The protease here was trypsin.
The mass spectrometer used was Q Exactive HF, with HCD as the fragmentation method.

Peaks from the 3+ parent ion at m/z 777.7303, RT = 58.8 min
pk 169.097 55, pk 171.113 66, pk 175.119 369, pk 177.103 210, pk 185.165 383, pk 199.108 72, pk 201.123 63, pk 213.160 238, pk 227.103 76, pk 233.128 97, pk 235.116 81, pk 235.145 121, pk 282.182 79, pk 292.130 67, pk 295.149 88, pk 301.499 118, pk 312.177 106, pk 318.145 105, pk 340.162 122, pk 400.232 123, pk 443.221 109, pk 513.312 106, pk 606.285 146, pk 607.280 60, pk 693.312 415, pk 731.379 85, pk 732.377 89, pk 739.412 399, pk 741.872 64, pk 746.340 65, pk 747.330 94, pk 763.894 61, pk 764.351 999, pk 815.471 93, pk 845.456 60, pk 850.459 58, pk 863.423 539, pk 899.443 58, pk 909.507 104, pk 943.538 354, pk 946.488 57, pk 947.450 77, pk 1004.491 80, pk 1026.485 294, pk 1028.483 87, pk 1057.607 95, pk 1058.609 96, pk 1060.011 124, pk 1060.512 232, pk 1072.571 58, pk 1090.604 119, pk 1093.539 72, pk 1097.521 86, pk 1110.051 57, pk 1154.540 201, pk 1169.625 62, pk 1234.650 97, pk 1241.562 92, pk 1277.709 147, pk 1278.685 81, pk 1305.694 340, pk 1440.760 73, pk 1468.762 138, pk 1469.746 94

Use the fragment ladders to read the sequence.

Precursor at m/z 777.7303 and 3+, hence neutral mass 2330.169 Da.

From the C-terminus, the y series, with water plus one proton (19.018) as its origin:
y1 175.119: +156.101 = R
y2 312.177: +137.058 = H
y3 443.221: +131.044 = M
y4 606.285: +163.064 = Y
y5 693.312: +87.027 = S
y6 764.351: +71.039 = A
y7 863.423: +99.072 = V
y8 1026.485: +163.062 = Y
y9 1097.521: +71.036 = A
y10 1154.540: +57.019 = G
y11 1241.562: +87.022 = S
From the last y ion to the whole peptide (MH+): 1089.61 = a stretch of undetermined residues

b series, reading in from the N-terminus, initial value a proton (1.007):
b2 213.160: +212.153 = a gap, perhaps L/I + V
b? 815.471: +602.311 = a stretch of undetermined residues
b? 943.538: +128.067 = Q
b? 1090.604: +147.066 = F
b? 1234.650: +144.046 = a gap, perhaps G + S
b? 1305.694: +71.044 = A
b? 1468.762: +163.068 = Y

Reading, N- to C-terminus: <212.153><602.311>QFSGAYVASYMHR (unresolved stretches are given as masses).

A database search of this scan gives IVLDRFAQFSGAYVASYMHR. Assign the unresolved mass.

Gap 212.153 -> IV (212.152)
Gap 602.311 -> LDRFA (602.318)
The peptide's calculated mass is 2330.163 Da.

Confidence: confident, 99%
Peaks accounted for: 171.113 (internal VA); 175.119 (y1); 185.165 (a2); 213.160 (b2); 292.130 (internal FSG); 295.149 (y2-NH3); 312.177 (y2); 443.221 (y3); 606.285 (y4); 693.312 (y5); 746.340 (y6-H2O); 747.330 (y6-NH3); 764.351 (y6); 815.471 (b7); 863.423 (y7); 943.538 (b8); 1026.485 (y8); 1060.011 (y18(2+)); 1060.512 (y18(2+)+i); 1090.604 (b9); 1097.521 (y9); 1154.540 (y10); 1234.650 (b11); 1241.562 (y11); 1277.709 (a12); 1305.694 (b12); 1440.760 (a13); 1468.762 (b13)